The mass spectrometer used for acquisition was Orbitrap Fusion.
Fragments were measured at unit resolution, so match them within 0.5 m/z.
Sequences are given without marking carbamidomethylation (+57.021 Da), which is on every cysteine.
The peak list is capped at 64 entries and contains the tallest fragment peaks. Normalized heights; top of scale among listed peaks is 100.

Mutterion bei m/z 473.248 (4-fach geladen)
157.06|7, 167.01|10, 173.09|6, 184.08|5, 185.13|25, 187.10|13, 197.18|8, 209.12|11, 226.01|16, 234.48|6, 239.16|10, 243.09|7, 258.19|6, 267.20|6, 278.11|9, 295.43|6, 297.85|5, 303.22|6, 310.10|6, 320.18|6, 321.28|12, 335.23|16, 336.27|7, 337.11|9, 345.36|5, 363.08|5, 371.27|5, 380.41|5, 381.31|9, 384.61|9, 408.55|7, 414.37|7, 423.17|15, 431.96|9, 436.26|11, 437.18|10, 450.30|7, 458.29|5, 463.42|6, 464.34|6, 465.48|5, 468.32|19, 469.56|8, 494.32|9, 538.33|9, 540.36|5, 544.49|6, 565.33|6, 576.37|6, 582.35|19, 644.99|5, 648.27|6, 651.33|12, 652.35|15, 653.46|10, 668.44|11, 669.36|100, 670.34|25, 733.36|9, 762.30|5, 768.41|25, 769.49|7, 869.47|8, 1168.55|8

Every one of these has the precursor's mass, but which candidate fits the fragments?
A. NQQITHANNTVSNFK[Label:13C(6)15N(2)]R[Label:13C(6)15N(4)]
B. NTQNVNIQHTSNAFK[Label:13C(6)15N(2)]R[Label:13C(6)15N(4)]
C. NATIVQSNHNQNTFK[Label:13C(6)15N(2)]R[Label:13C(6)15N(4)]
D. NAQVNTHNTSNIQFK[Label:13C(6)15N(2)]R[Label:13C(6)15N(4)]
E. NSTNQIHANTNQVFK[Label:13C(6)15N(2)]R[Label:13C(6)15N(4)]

Final answer: A, NQQITHANNTVSNFK[Label:13C(6)15N(2)]R[Label:13C(6)15N(4)].

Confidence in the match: 99%
Identified fragments: 185.13 y(1)+; 226.01 b(2)-NH3+; 243.09 b(2)+; 303.22 y(2)-H2O+; 321.28 y(2)+; 335.23 y(5)++; 371.27 b(3)+; 436.26 y(11)+++; 450.30 y(3)-H2O+; 468.32 y(3)+; 540.36 y(9)-H2O++; 565.33 y(4)-NH3+; 582.35 y(4)+; 651.33 y(5)-H2O+; 652.35 y(5)-NH3+; 669.36 y(5)+; 670.34 y(5)+ isotope; 768.41 y(6)+; 769.49 y(6)+ isotope; 869.47 y(7)+; 1168.55 y(10)+